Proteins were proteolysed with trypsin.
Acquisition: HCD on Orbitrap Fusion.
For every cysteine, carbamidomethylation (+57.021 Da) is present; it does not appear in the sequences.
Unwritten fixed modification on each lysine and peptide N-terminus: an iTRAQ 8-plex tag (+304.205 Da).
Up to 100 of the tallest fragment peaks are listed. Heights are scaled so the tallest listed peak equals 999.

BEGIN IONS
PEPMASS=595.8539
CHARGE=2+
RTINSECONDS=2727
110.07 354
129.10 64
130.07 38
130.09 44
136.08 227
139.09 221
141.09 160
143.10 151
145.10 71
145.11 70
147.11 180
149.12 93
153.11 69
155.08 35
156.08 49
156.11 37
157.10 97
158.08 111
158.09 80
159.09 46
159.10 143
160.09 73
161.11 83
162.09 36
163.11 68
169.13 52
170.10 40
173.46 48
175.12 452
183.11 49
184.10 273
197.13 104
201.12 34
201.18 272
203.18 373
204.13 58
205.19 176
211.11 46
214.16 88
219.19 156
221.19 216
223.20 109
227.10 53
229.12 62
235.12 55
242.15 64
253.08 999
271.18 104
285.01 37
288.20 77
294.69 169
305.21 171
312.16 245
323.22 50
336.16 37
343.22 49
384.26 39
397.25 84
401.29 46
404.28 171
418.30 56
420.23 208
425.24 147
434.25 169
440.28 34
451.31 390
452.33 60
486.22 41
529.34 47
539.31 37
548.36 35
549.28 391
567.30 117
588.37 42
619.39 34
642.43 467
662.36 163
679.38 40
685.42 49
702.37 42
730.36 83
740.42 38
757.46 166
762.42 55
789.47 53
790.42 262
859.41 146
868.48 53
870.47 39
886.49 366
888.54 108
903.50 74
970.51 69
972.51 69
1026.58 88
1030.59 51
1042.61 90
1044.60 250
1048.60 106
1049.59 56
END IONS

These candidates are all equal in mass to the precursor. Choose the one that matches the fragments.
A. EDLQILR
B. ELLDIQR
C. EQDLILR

A; EDLQILR.

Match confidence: very strong
What each peak is:
| m/z | ion |
|---|---|
| 175.12 | y1 |
| 288.20 | y2 |
| 401.29 | y3 |
| 529.34 | y4 |
| 642.43 | y5 |
| 757.46 | y6 |
| 434.25 | b1 |
| 549.28 | b2 |
| 662.36 | b3 |
| 790.42 | b4 |
| 903.50 | b5 |
| 158.09 | y1-NH3 |
| 271.18 | y2-NH3 |
| 384.26 | y3-NH3 |
| 740.42 | y6-NH3 |
| 886.49 | b5-NH3 |